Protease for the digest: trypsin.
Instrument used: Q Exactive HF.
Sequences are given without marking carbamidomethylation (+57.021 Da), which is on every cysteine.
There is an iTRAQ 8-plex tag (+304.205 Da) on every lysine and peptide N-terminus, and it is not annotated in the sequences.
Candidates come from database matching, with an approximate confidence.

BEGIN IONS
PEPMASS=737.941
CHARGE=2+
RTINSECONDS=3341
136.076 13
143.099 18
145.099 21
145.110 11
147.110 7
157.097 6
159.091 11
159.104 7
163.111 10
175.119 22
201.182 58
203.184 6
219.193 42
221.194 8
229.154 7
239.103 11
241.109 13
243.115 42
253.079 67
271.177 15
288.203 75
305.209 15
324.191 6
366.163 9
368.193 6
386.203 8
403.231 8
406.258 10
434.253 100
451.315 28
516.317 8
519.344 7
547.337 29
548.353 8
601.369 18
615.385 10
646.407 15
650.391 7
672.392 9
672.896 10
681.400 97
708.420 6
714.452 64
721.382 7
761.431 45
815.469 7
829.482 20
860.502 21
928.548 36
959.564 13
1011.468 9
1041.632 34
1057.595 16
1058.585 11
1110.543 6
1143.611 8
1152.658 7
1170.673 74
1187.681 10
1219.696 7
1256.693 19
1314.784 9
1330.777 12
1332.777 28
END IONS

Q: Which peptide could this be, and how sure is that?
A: EIVDVVLDRI (firm)

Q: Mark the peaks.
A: y2-NH3 (271.177), y2 (288.203), y3-NH3 (386.203), y3 (403.231), a1 (406.258), b1 (434.253), y4 (516.317), a2 (519.344), b2 (547.337), y5 (615.385), b3 (646.407), b9²⁺ (672.392), b9²⁺ 13C (672.896), y6 (714.452), b4 (761.431), y7 (829.482), b5 (860.502), y8 (928.548), b6 (959.564), y9 (1041.632), b8 (1187.681)

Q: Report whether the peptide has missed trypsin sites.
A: 1 skipped, after R9.

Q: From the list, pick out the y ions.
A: y2, y3, y4, y5, y6, y7, y8 and y9.

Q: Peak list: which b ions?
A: b1, b2, b3, b4, b5, b6, b8 and b9.

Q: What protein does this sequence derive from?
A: Tubulin alpha chain (C7M84_012671, A0A3R7PK45), residues 113 to 122.